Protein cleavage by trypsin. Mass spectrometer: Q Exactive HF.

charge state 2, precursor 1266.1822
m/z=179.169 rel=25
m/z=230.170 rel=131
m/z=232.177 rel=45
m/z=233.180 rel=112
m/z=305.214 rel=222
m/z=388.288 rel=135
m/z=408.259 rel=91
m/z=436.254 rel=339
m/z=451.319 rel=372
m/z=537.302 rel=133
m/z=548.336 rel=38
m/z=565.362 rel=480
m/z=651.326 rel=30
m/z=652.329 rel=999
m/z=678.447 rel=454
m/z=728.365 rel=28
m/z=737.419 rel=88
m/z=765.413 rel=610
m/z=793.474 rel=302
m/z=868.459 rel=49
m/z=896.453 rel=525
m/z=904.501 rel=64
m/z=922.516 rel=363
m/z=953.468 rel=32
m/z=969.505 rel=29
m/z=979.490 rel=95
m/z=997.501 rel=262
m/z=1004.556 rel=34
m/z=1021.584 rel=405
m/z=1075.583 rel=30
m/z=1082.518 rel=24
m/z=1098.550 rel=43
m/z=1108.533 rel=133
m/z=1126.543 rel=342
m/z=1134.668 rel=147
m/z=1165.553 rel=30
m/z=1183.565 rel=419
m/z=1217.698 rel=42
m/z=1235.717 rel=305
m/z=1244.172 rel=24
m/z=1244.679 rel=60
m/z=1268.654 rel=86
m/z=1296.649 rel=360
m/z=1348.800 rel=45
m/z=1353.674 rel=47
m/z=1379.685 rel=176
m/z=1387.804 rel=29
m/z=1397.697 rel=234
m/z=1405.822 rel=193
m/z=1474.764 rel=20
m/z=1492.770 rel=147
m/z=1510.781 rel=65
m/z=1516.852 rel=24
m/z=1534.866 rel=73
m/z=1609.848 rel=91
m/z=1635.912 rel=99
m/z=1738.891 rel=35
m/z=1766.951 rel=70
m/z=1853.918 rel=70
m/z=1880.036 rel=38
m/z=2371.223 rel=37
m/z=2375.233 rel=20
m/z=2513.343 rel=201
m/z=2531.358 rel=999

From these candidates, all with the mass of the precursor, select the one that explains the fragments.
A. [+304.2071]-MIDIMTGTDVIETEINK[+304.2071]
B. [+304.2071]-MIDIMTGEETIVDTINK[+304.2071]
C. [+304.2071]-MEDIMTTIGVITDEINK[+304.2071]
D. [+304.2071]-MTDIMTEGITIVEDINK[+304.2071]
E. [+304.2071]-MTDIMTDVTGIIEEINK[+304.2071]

Choice D ([+304.2071]-MTDIMTEGITIVEDINK[+304.2071]).

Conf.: 99%
Peak identities:
305.21 cleaved tag
408.26 a1
436.25 b1
451.32 y1
537.30 b2
548.34 y2-NH3
565.36 y2
652.33 b3
678.45 y3
737.42 a4
765.41 b4
793.47 y4
868.46 a5
896.45 b5
904.50 y5-H2O
922.52 y5
969.51 a6
979.49 b6-H2O
997.50 b6
1004.56 y6-NH3
1021.58 y6
1098.55 a7
1108.53 b7-H2O
1126.54 b7
1134.67 y7
1165.55 b8-H2O
1183.57 b8
1217.70 y8-H2O
1235.72 y8
1268.65 a9
1296.65 b9
1348.80 y9
1379.69 b10-H2O
1387.80 y10-H2O
1397.70 b10
1405.82 y10
1492.77 b11-H2O
1510.78 b11
1516.85 y11-H2O
1534.87 y11
1609.85 b12
1635.91 y12
1738.89 b13
1766.95 y13
1853.92 b14
1880.04 y14
2531.36 p